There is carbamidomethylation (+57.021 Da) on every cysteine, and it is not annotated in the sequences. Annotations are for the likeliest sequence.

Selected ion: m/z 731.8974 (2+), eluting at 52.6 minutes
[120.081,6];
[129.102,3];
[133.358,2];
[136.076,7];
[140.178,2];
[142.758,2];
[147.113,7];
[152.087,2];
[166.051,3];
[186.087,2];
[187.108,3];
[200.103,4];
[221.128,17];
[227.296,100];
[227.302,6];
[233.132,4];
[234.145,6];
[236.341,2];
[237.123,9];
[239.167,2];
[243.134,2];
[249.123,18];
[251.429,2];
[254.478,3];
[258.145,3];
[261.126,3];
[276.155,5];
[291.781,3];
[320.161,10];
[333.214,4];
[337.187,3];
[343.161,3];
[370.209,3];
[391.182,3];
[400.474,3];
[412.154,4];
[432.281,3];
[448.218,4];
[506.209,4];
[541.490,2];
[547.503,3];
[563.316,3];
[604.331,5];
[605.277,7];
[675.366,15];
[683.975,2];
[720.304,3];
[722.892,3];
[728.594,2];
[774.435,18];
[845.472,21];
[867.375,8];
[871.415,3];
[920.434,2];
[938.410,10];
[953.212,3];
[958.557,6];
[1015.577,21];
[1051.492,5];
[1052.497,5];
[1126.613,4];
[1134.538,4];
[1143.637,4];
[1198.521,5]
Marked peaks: y1 (147.113), y2 (234.145), y3 (333.214), y4 (432.281), y6 (604.331), y7 (675.366), y8 (774.435), y9 (845.472), y10 (958.557), y11 (1015.577), y12 (1143.637), b2 (249.123), b3 (320.161), b4 (448.218), y1-H2O (129.102), y12-NH3 (1126.613), y12-H2O++ (563.316), a2 (221.128), p-H2O++ (722.892), int. VAGD (343.161), int. AQGL (370.209), immonium F (120.081)
Best candidate: TFAQGLAVAGDVVSK
Probability: 99%
Calculated mass: 1461.7827 Da
Precursor error: -1.7 ppm
Explained intensity: 42%
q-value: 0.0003
Protein match: Glypican-4 (GPC4, O75487)
Residues: 220-234
Observed mass: 1461.780 Da
Stretches of unproven order: T1-F2, G10-D11

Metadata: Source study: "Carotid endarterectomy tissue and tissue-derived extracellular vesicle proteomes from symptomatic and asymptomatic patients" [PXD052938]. The sample was taken from Homo sapiens. Digested with trypsin. Fragmentation: HCD; instrument: Orbitrap Exploris 480.